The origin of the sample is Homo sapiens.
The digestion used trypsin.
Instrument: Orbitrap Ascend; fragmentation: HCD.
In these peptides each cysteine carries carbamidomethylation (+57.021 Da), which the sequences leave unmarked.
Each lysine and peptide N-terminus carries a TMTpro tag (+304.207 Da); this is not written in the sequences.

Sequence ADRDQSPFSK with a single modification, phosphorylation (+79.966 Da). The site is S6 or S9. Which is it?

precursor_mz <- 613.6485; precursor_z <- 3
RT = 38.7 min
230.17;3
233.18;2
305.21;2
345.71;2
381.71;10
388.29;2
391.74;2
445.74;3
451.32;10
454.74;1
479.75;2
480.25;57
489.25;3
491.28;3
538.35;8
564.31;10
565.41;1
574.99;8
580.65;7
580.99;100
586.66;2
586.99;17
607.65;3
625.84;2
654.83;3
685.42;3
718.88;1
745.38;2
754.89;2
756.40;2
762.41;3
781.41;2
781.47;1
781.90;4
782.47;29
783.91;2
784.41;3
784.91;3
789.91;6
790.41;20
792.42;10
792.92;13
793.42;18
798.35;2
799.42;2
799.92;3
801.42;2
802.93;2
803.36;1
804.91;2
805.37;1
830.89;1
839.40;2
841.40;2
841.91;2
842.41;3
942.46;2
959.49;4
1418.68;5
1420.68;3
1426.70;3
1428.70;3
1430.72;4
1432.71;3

Checked against y2+ at 538.35, y3+ at 685.42 and y4+ at 782.47: S6 fits, no fit for S9. The modification is assigned to S6: ADRDQS(+79.97)PFSK.

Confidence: 99%
Peak identities:
whole tag	305.21
b4++	381.71
y4++	391.74
b5++	445.74
y1+	451.32
b6-H3PO4++	480.25
b2+	491.28
y2+	538.35
precursor-H3PO4+++	580.99
precursor-H2O+++	607.65
y8-H3PO4++	625.84
y3+	685.42
b4-NH3+	745.38
b4+	762.41
y4+	782.47
b6-H3PO4+	959.49